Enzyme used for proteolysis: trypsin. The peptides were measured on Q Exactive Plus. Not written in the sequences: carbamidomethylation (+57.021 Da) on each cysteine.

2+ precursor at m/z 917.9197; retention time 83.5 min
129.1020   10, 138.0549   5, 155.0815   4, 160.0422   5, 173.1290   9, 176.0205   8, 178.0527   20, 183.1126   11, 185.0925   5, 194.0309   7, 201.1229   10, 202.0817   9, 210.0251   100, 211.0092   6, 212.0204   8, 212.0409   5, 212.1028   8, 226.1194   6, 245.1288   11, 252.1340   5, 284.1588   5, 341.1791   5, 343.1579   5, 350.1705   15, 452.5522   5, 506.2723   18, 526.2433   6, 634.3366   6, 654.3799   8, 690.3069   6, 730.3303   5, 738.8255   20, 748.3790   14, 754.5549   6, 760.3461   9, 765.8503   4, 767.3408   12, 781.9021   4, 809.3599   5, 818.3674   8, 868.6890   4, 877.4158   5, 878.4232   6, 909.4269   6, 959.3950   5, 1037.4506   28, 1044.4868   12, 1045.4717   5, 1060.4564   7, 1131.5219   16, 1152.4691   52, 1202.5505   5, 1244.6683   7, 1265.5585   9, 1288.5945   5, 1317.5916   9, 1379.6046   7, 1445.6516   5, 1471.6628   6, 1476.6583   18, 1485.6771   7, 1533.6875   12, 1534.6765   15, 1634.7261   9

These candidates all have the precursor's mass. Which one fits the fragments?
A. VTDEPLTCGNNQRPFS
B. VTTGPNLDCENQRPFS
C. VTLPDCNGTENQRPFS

(B)
Matched ions (b and y): 8 for A, 17 for B and 8 for C.

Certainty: near certain
Identified fragments:
m/z 350.1705: y3
m/z 506.2723: y4
m/z 634.3366: y5
m/z 748.3790: y6
m/z 877.4158: y7
m/z 1037.4506: y8
m/z 1152.4691: y9
m/z 1265.5585: y10
m/z 1379.6046: y11
m/z 690.3069: y11(2+)
m/z 1476.6583: y12
m/z 738.8255: y12(2+)
m/z 1533.6875: y13
m/z 767.3408: y13(2+)
m/z 1634.7261: y14
m/z 201.1229: b2
m/z 1485.6771: b13
m/z 809.3599: y14-NH3(2+)
m/z 183.1126: b2-H2O
m/z 284.1588: b3-H2O
m/z 341.1791: b4-H2O
m/z 173.1290: a2
m/z 155.0815: int GP
m/z 212.1028: int PN
m/z 245.1288: int PF
Another precursor seems to contribute: SNTSQDASGNIAYGMYR [z=2] - b2 202.0817, y4 526.2433, y6 760.3461, y10 1131.5219, y12 1317.5916, y13 1445.6516